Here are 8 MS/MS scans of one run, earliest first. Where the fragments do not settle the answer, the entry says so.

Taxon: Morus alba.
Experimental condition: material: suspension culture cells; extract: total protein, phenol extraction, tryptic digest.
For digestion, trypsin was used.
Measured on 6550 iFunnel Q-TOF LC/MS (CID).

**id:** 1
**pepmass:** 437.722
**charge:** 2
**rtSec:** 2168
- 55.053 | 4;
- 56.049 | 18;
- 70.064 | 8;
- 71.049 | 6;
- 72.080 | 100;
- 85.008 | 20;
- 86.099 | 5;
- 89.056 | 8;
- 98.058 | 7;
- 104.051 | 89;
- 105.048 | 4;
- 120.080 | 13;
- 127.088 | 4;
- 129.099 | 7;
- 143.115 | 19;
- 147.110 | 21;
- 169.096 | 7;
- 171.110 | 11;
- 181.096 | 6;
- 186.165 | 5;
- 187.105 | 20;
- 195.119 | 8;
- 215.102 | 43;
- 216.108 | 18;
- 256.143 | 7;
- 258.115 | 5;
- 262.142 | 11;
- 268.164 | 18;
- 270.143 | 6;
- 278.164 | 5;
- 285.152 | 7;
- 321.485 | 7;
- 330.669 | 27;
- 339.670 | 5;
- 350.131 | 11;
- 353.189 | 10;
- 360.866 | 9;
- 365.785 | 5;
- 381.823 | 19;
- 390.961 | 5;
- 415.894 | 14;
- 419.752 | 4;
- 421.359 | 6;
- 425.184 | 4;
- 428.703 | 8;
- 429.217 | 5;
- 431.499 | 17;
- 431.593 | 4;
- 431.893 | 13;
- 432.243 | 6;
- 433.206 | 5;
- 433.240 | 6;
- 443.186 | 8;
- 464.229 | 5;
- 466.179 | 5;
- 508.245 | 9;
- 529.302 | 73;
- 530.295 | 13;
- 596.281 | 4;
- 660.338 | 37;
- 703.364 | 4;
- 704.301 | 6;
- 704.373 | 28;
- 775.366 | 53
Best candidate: VDMPGLDK
Estimated confidence: 0.99
Other contenders: none
Elemental formula: C37H63N9O13S
Calculated mass: 873.4266 Da
Intensity explained: 55%
Peak identities: imm. P 70.06, imm. V 72.08, imm. L/I 86.10, imm. M 104.05, y1 147.11, a2 187.11, b2 215.10, y5-H2O++ 256.14, y2 262.14, int PGL 268.16, y6++ 330.67, b4-H2O 425.18, y4 432.24, y5 529.30, y6 660.34, y7 775.37

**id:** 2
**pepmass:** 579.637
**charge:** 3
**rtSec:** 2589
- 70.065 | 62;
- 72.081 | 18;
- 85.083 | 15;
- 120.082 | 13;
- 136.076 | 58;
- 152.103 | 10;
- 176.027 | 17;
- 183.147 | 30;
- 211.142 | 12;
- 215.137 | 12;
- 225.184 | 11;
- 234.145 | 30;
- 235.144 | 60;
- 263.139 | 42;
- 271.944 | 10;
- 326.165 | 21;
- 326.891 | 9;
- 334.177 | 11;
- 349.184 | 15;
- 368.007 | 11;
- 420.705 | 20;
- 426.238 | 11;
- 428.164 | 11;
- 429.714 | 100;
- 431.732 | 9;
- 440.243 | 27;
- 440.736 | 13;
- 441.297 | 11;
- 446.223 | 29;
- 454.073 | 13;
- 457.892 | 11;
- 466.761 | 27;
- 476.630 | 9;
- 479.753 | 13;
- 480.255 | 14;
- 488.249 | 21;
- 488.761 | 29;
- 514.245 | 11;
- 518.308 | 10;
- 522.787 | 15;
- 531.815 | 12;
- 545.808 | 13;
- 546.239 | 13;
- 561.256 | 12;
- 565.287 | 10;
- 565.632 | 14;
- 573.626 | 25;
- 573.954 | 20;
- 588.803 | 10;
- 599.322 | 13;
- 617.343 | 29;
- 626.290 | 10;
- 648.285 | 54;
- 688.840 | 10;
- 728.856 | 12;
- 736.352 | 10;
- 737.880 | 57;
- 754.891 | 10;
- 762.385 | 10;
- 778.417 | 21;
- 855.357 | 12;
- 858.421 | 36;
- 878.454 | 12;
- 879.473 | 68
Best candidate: YVVRPYTPISDPDSK
Estimated confidence: 0.99
Other contenders: none
Elemental formula: C79H121N19O25
Calculated mass: 1735.8781 Da
Intensity explained: 56%
Peak identities: imm. P 70.07, imm. V 72.08, imm. Y 136.08, y2 234.15, a2 235.14, b2 263.14, y8-H2O++ 420.71, y8++ 429.71, b7++ 440.24, y4 446.22, b8-NH3++ 480.26, b8++ 488.76, b4 518.31, y5 561.26, parent-H2O+++ 573.63, parent-NH3+++ 573.95, y6 648.29, y13++ 737.88, y8 858.42, b7 879.47

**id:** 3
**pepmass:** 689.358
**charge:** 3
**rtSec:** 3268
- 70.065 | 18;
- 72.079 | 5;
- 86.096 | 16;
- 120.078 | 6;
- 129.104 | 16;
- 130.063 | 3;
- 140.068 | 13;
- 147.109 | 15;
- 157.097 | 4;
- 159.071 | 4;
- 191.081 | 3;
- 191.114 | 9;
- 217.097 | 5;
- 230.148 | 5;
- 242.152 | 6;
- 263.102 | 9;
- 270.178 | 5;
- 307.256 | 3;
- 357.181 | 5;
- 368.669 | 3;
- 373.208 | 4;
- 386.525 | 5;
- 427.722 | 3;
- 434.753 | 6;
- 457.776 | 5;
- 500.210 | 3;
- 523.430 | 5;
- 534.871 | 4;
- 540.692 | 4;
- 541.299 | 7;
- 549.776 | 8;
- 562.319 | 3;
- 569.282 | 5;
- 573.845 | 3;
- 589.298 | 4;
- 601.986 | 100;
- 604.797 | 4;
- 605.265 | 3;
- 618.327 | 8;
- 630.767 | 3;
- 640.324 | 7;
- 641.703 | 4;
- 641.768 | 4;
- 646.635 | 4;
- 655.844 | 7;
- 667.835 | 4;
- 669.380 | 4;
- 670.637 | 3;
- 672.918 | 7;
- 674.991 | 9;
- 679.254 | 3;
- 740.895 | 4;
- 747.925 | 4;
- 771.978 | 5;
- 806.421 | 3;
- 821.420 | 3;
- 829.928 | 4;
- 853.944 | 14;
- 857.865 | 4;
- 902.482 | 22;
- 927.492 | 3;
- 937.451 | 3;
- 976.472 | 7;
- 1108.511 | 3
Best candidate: FDPPEGIVIDDGAAKPAPEK
Estimated confidence: 0.90
Other contenders: none
Elemental formula: C93H144N22O31
Calculated mass: 2065.0368 Da
Intensity explained: 50%
Peak identities: imm. P 70.07, imm. V 72.08, imm. L/I 86.10, y1-H2O 129.10, b2 263.10, y3 373.21, y9++ 434.75, y5 541.30, y11++ 549.78, y18+++ 601.99, y13++ 655.84, y6 669.38, y15++ 740.90, y17++ 853.94, y18++ 902.48

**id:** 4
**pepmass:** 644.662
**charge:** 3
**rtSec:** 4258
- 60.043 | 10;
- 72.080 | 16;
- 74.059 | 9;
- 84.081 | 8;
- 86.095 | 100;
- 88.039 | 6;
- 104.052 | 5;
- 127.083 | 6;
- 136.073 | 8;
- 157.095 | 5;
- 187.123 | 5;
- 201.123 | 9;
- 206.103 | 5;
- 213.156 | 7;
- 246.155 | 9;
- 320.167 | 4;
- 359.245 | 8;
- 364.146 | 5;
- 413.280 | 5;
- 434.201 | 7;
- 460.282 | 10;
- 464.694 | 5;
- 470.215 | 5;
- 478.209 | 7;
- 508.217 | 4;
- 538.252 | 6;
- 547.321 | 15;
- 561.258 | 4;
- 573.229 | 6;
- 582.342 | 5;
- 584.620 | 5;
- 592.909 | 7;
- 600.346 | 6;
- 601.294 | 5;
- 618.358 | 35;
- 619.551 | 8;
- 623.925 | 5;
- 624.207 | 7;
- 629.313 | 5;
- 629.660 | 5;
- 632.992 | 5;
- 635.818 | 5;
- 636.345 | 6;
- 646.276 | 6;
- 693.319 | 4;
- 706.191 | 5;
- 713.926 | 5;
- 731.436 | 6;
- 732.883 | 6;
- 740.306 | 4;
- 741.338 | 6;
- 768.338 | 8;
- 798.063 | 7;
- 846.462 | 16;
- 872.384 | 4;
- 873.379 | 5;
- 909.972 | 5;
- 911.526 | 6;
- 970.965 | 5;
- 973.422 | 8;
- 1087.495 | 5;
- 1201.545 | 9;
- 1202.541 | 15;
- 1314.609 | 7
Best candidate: YGVNPDPETLDIASTIAR
Estimated confidence: 0.99
Other contenders: none
Elemental formula: C84H134N22O30
Calculated mass: 1930.9636 Da
Intensity explained: 54%
Peak identities: imm. S 60.04, imm. V 72.08, imm. T 74.06, imm. L/I 86.10, imm. D 88.04, imm. Y 136.07, int GV 157.10, y2 246.16, y3 359.25, b4 434.20, y4 460.28, y5 547.32, y6-H2O 600.35, y6 618.36, b6 646.28, y7 731.44, y8 846.46, b8 872.38, b9 973.42, b11 1201.55, b12 1314.61

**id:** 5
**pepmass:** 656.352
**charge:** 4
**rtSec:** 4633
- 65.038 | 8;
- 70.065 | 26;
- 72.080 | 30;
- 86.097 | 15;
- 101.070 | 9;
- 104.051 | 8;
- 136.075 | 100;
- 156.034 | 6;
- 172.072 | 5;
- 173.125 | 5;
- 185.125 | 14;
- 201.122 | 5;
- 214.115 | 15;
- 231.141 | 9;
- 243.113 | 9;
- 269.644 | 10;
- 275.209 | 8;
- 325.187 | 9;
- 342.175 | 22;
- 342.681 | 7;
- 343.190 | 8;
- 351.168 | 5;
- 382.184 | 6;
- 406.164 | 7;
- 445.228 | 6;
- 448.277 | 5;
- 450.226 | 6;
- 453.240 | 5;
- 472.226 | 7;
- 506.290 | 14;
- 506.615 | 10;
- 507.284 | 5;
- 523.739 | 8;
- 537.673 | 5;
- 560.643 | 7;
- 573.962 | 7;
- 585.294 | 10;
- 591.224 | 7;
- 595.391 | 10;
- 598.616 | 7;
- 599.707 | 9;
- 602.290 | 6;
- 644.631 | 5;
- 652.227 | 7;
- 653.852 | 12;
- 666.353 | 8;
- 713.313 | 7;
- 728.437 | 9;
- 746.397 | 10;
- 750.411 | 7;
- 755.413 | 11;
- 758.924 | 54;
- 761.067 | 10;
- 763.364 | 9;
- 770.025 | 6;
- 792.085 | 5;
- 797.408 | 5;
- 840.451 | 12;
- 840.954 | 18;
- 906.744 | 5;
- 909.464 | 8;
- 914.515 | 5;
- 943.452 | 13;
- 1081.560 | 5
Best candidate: VNQPVAGNYYPLNLGIYIQDDKK
Estimated confidence: 0.90
Other contenders: none
Elemental formula: C120H184N30O36
Calculated mass: 2621.3490 Da
Intensity explained: 60%
Peak identities: imm. P 70.07, imm. V 72.08, imm. L/I 86.10, imm. Q 101.07, imm. Y 136.08, int GN 172.07, b2 214.12, y2 275.21, int QPV 325.19, b3 342.18, y13+++ 506.29, y14+++ 560.64, int PVAGNY 602.29, y11++ 653.85, b7 666.35, y6 746.40, y13-NH3++ 750.41, y13++ 758.92, y20+++ 761.07, b8-NH3 763.36, y14++ 840.45, y14++ isotope 840.95, y7 909.46, b9 943.45

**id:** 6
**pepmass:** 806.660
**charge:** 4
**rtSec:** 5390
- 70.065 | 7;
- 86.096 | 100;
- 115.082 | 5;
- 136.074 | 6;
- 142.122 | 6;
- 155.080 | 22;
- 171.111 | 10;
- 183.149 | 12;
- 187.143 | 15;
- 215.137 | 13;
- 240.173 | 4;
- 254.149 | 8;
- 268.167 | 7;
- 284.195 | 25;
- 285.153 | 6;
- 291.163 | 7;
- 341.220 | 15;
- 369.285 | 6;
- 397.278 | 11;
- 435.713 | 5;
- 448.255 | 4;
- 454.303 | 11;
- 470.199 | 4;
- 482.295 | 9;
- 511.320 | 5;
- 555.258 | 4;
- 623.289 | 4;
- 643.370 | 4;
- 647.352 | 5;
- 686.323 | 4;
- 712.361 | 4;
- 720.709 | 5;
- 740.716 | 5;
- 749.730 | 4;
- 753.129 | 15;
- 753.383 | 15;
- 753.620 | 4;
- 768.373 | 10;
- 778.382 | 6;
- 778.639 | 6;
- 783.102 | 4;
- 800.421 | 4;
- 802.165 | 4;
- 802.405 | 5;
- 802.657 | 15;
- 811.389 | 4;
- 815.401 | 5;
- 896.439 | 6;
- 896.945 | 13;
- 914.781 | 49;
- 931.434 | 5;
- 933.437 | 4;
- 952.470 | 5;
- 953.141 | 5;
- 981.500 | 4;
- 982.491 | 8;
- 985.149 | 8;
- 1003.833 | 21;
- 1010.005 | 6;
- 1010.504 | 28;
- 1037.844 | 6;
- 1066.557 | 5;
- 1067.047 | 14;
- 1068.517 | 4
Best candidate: LTGPIPDSFGEFRGEDFYLVLSHNQLSGK
Estimated confidence: 0.60
Other contenders: anything else, 0.40
Peak identities: imm. P 70.07, imm. L/I 86.10, imm. Y 136.07, a2 187.14, b2 215.14, b3-H2O 254.15, int GPI 268.17, y3 291.16, b5 482.30, y28++++ 778.38, y28++++ isotope 778.64, parent-H2O++++ 802.17, b15++ 802.41, y24+++ 914.78, b17++ 933.44, y25+++ 952.47, y27+++ 1003.83
Probably co-isolated: IGIIGGIGLYAAANSLYNVEGGHR, 3+, precursor 805.77. Ions: b2 171.11, b3 284.20, b4 397.28, b5 454.30, b6 511.32, y5 555.26, y7 768.37, y8 931.43

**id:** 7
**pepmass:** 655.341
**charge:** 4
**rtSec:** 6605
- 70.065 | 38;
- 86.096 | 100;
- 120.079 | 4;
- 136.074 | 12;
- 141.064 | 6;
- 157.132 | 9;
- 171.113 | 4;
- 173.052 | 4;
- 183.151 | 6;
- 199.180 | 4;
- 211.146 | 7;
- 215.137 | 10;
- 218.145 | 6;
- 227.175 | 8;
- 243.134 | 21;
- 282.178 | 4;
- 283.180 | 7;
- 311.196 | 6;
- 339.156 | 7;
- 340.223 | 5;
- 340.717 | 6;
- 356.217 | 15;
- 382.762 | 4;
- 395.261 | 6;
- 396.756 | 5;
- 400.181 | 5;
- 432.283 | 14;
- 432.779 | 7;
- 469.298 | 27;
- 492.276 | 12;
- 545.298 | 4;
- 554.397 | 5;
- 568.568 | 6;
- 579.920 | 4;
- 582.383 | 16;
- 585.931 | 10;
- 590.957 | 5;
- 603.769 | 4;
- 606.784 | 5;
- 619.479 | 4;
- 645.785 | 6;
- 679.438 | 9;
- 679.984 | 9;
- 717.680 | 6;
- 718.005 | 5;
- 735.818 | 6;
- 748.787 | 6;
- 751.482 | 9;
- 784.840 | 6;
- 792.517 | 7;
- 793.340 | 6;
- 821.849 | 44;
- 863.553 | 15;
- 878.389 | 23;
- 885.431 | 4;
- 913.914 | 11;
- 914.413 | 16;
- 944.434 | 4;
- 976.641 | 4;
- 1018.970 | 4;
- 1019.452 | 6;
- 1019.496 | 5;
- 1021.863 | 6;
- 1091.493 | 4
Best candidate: IELLLPIAIGDYTDFFSSMHHAK
Estimated confidence: 0.99
Other contenders: none
Elemental formula: C122H184N28O34S
Calculated mass: 2617.3250 Da
Intensity explained: 70%
Peak identities: imm. P 70.07, imm. L/I 86.10, imm. F 120.08, imm. Y 136.07, int IG 171.11, int LL-CO 199.18, a2 215.14, int LL 227.18, b2 243.13, int PIA 282.18, b3 356.22, int LPIA 395.26, b4 469.30, y4 492.28, b5 582.38, y15+++ 585.93, y10++ 603.77, y11-NH3++ 645.79, b6 679.44, y12++ 735.82, y13-NH3++ 784.84, b7 792.52, y13++ 793.34, y14++ 821.85, b8 863.55, y15++ 878.39, y16++ 913.91, y16++ isotope 914.41, y8 944.43, b9 976.64, y18++ 1018.97, y9 1091.49

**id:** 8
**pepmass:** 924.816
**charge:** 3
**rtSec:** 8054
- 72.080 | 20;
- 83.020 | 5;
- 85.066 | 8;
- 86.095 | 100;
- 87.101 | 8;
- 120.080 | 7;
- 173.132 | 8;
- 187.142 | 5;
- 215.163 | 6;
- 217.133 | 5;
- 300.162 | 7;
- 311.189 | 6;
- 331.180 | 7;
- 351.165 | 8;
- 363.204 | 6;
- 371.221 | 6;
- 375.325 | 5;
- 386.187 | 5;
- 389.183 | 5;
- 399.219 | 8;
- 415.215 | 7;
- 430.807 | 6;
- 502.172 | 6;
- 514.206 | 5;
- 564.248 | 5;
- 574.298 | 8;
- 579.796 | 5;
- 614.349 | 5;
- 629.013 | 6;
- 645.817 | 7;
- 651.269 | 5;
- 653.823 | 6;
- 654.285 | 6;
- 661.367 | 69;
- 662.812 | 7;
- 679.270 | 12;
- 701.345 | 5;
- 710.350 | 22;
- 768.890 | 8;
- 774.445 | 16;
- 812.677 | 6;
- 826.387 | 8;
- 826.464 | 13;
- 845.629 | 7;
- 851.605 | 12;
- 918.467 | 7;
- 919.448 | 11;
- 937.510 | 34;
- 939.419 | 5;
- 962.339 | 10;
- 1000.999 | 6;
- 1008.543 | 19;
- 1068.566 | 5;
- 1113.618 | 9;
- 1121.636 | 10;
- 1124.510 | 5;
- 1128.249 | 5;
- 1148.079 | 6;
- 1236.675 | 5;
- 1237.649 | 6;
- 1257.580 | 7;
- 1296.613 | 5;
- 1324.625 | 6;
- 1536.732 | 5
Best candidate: FDDGPFFLGQLSLVDIAYIPFIER
Estimated confidence: 0.90
Other contenders: none
Elemental formula: C134H194N28O36
Calculated mass: 2771.4211 Da
Intensity explained: 47%
Peak identities: imm. V 72.08, imm. L/I 86.10, imm. F 120.08, int SLVD 415.22, y5 661.37, b6 679.27, y6 774.45, y7 937.51, b8 939.42, y8 1008.54, y9 1121.64, b10 1124.51, y10 1236.68, b12 1324.63